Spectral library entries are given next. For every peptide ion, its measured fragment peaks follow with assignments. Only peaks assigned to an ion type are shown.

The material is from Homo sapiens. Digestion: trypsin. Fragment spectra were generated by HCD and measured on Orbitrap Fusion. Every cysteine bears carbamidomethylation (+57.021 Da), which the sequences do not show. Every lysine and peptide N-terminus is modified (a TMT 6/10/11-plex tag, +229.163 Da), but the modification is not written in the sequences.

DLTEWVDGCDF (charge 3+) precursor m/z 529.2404
102.055 10 immonium E
120.081 57 immonium F
133.043 14 immonium C(cam)
159.092 45 immonium W
166.086 31 y1
230.170 13 intact tag
276.065 9 internal CD
281.112 9 y2
333.087 15 internal DGC
345.197 11 b1
448.114 10 internal DGCD
458.280 20 b2
541.319 15 b3-H2O
559.329 30 b3
660.378 11 a4
688.372 100 b4
846.458 9 a5
874.451 45 b5
973.521 11 b6
Est. probability: 99%